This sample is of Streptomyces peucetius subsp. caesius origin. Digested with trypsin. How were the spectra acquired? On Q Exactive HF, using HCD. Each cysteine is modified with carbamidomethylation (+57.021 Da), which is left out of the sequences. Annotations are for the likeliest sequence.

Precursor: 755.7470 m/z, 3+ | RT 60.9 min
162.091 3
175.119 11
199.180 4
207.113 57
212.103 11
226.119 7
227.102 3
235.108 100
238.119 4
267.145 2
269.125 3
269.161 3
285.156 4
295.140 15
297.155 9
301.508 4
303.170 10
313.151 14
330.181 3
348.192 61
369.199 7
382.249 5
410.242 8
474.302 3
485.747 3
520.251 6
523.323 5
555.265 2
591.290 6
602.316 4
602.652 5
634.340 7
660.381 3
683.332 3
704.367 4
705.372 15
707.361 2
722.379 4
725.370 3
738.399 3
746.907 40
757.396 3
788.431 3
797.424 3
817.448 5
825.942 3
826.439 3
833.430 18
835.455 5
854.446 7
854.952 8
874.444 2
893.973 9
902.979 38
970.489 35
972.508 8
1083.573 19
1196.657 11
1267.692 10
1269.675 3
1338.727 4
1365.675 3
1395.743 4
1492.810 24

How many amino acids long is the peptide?
22 residues in total.

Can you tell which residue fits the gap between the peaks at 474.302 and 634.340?
Gap of 160.038 observed, consistent with residue mass 160.031 for cysteine (C) with carbamidomethylation.

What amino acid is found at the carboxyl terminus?
R = arginine.

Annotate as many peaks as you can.
175.119 y1+ +R, 474.302 y4+ +TVV, 634.340 y5+ +C, 705.372 y6+ +A, 833.430 y7+ +Q, 970.489 y8+ +H, 485.747 y8++, 1083.573 y9+ +L, 1196.657 y10+ +L, 1267.692 y11+ +A, 1338.727 y12+ +A, 1395.743 y13+ +G, 1492.810 y14+ +P, 746.907 y14++, 797.424 y15++ +T, 825.942 y16++ +G, 854.446 y17++ +G, 902.979 y18++ +P, 235.108 b2+ +SF, 348.192 b3+ +I, 738.399 y14-NH3++, 788.431 y15-H2O++, 893.973 y18-H2O++, 330.181 b3-H2O+, 207.113 a2+, 212.103 internal PGG, 226.119 internal PGA, 297.155 internal PGAA, 313.151 internal PGGT, 410.242 internal PGAAL, 523.323 internal PGAALL, 826.439 y16++ M+1, 854.952 y17++ M+1

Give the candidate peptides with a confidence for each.
SFILPGGTPGAALLHQACTVVR
Est. probability: 0.99
Runners-up: none close
Another precursor seems to contribute: DKAYKDTLYVDDLVAPGTVNTMPEATLEAVADHGR, 5+, precursor 755.98. Ions: 369.199 y3+, 555.265 y5+, 725.370 y7+, 1365.675 y13+